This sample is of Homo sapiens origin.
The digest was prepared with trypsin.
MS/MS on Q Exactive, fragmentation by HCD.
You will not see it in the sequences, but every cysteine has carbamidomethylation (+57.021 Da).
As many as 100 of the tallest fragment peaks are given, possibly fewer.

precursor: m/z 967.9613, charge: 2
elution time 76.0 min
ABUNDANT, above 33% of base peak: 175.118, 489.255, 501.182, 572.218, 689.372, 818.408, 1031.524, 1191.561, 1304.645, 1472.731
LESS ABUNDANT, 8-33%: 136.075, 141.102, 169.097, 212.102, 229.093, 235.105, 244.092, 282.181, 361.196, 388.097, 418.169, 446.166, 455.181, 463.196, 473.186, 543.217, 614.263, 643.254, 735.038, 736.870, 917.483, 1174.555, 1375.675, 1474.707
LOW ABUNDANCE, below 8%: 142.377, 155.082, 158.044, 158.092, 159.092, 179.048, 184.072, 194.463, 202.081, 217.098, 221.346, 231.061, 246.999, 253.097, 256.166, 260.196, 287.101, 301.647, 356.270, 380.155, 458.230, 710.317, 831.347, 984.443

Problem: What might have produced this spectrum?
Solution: {"FSNNPALCNVESIQWR": 0.99}

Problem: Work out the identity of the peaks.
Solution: 175.118 (y1), 361.196 (y2), 489.255 (y3), 689.372 (y5), 818.408 (y6), 917.483 (y7), 1031.524 (y8), 1191.561 (y9), 1304.645 (y10), 1375.675 (y11), 1472.731 (y12), 736.870 (y12 2+), 235.105 (b2), 463.196 (b4), 158.092 (y1-NH3), 217.098 (b2-H2O), 446.166 (b4-NH3), 543.217 (b5-NH3), 614.263 (b6-NH3), 141.102 (PA-CO internal), 169.097 (PA internal), 184.072 (SN-H2O internal), 202.081 (SN internal), 212.102 (NP internal), 229.093 (NN internal), 282.181 (PAL internal), 159.092 (imm W)

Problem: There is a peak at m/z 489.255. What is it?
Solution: For m/z 489.255, the assignment is y3: the last 3 residues (QWR), charge 1+.

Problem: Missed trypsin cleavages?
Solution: It has none.

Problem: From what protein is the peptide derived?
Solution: Epidermal growth factor receptor (EGFR, P00533), residues 150 to 165.